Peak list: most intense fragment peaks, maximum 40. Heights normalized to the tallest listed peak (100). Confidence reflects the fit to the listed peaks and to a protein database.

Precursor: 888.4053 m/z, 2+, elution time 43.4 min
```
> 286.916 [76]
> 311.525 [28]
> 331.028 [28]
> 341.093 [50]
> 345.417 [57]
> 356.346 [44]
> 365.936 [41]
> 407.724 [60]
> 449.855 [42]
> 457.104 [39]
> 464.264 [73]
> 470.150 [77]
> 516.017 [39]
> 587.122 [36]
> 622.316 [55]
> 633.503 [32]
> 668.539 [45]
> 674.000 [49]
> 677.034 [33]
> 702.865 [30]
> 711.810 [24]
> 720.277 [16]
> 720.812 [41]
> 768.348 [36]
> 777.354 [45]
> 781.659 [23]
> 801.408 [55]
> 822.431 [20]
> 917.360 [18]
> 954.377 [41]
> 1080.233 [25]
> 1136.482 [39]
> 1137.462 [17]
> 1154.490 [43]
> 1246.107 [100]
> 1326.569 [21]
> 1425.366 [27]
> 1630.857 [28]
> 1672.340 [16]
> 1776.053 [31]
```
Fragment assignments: 622.32 [y7], 711.81 [b15-H2O 2+], 720.81 [b15 2+], 768.35 [b16-H2O 2+], 777.35 [b16 2+], 822.43 [y9], 954.38 [b9], 1136.48 [b11-H2O], 1154.49 [b11], 1326.57 [b13]
Ranked matches:
1. DLDHSDAEASITAGGIGF | probable
Modified residues: none; Molecular formula: C75H114N20O30; Share of listed intensity explained: 23%; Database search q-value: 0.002; Protein's organism: Bombyx mori; Neutral mass: 1774.796 Da

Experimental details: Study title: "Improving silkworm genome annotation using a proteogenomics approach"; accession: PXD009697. This sample is of Bombyx mori origin. Proteogenomic reannotation of the silkworm genome using about 9.8 million mass spectra pooled from earlier proteomics analyses of many silkworm tissues (silk glands, gonads, head, brain, endocrine glands, hemolymph, fat body, embryo) of domestic silkworm and posterior silk gland of wild silkworm. Spectra were searched to find new genes, splice variants and corrected gene models. Peptides were generated by digestion with trypsin. For these measurements the instrument was LTQ Orbitrap.